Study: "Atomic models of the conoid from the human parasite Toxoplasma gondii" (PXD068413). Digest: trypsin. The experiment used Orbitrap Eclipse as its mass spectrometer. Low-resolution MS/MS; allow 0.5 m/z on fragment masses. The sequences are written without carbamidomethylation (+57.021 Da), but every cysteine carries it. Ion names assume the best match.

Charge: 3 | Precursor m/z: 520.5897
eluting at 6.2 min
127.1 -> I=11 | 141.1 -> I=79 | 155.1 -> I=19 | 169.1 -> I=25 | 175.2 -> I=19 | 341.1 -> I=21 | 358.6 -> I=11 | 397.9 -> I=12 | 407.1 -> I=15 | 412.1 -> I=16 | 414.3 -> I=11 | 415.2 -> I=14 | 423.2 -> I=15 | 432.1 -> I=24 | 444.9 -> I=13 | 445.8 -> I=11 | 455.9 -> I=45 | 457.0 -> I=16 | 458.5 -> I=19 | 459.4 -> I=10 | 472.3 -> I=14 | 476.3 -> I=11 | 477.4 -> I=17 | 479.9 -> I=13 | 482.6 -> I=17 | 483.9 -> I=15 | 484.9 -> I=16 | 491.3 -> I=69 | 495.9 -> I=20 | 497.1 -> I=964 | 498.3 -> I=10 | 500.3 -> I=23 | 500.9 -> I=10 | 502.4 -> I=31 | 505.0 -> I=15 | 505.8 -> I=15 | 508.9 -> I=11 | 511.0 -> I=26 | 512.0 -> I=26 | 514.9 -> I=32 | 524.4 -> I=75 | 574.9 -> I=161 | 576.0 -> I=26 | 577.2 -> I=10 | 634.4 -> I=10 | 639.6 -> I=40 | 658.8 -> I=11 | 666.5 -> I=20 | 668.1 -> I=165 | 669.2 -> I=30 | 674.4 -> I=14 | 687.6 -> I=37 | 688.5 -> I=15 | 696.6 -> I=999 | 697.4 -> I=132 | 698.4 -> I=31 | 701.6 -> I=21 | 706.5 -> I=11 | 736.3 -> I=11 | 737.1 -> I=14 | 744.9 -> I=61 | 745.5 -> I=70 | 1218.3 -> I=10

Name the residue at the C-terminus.
R, arginine.

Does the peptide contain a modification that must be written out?
No modification to report.

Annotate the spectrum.
432.1 y8++ | 495.9 y9++ +Q | 524.4 y10++ +G | 574.9 y11++ +T | 639.6 y12++ +E | 668.1 y13++ +G | 696.6 y14++ +G | 744.9 y15++ +P | 497.1 y15+++ | 169.1 b2 +AP | 141.1 a2 | 514.9 prec-H2O+++

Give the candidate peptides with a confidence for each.
APGGETGQQTGTSGRR
Reliability: 99%
Could also be: n/a

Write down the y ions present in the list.
y8, y9, y10, y11, y12, y13, y14 and y15.

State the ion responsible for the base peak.
The peak at m/z 696.6 belongs to y14++, i.e. the last 14 residues (GGETGQQTGTSGRR), charge 2+.

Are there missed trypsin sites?
1 (after R15).

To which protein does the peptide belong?
Rhoptry kinase family protein ROP39 (ROP39, S8F1L0), residues 245 to 260.